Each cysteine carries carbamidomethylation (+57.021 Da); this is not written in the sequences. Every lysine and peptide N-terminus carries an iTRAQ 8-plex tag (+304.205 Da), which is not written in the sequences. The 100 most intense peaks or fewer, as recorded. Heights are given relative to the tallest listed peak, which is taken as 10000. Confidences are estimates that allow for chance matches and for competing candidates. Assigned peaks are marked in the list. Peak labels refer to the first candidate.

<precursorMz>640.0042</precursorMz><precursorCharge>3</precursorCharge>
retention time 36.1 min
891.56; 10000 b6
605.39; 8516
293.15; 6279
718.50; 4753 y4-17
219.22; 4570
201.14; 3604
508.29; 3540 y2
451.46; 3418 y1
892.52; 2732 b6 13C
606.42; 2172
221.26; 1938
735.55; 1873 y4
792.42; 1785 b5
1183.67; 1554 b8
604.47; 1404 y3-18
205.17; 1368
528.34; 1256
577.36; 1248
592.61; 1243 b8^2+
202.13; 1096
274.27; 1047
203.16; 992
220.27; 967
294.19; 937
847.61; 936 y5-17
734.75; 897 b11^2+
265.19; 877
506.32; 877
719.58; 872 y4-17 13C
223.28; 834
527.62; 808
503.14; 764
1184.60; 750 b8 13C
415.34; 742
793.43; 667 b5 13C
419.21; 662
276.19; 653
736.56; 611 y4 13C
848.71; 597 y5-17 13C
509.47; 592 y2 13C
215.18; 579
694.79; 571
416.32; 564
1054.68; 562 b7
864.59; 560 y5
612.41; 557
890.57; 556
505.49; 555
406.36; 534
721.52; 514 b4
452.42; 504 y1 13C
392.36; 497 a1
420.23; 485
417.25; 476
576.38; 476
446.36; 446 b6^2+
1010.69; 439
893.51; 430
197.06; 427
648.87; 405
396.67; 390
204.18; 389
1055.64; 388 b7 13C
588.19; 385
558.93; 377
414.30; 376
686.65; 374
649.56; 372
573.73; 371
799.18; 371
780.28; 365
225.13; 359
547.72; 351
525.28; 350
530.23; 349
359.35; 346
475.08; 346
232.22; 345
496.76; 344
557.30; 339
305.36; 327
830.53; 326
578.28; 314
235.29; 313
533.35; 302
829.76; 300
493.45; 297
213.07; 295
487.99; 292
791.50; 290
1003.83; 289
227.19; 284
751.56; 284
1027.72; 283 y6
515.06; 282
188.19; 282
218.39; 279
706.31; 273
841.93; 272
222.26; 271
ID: DADDAVYELNGK
Conf.: very high, 99%
Chemical formula: C69[13C]14H132N20[15N]2O29
Monoisotopic mass: 1916.9941 Da
Mass error: -1.7 ppm
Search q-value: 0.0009
Neutral mass: 1916.991 Da
Order taken from the database: D1-D4, L9-N10

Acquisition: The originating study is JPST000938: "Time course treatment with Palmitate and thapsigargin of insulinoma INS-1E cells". Taxonomy: Rattus rattus. Sample details: material: INS-1E insulinoma cells; strain: INS-1E. The proteins were cleaved with trypsin. Fragment spectra were generated by CID and measured on LTQ Orbitrap Velos. Fragment masses are of low resolution, good to about 0.5 m/z.